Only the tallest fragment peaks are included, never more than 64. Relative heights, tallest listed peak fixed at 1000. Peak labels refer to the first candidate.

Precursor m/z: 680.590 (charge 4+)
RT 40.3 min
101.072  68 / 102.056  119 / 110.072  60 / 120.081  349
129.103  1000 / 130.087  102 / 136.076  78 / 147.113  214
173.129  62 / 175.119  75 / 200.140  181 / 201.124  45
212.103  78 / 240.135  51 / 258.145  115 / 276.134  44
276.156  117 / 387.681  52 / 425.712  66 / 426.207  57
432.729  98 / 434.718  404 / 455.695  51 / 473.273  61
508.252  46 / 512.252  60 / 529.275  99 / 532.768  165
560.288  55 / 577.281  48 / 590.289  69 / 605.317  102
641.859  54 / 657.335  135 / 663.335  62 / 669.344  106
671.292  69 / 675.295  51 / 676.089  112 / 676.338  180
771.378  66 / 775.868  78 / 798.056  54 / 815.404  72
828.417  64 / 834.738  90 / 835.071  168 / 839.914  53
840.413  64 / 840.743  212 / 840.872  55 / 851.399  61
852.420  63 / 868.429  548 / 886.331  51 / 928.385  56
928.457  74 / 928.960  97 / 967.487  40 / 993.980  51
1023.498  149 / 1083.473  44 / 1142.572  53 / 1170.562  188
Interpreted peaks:
y1 +K 147.113
y2 +E 276.156
y5 +SLE 605.317
y7(2+) +MK 432.729
y9(2+) +AE 532.768
y10(2+) +D 590.289
y13(2+) +LEE 775.868
y14(2+) +K 839.914
y17(3+) +AKQ 669.344
y20(3+) +EQE 798.056
y21(3+) +Q 840.743
b2 +AK 200.140
b11(2+) 641.859
b14(2+) +EED 828.417
b16(2+) +AE 928.457
b17(2+) +M 993.980
b21(3+) 815.404
y1-H2O 129.103
y1-NH3 130.087
y2-H2O 258.145
prec-H2O(4+) 676.089
prec-NH3(4+) 676.338
imm. Q 101.072
imm. E 102.056
y14(2+) isotope 840.413
b16(2+) isotope 928.960
Putative IDs:
#1 AKQEQEAKQKLEEDAEMKSLEEK: 0.99
Mods: none; Calculated mass: 2718.3382 Da; Intensity explained: 49%; From protein: Lupus La protein (SSB, P05455); Location: 207-229; Organism: Homo sapiens; Neutral mass: 2718.331 Da; Order not shown by the fragments: A1-K2, E4-E6, A7-Q9, A15-E16, S19-E21

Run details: Species: Homo sapiens. Conditions of this sample: strain: K562; material: cytoplasmic fraction; extract: total protein; method: nanoLC-MS/MS Q Exactive Plus, data-dependent. Digestion was done with trypsin. Fragmented using HCD.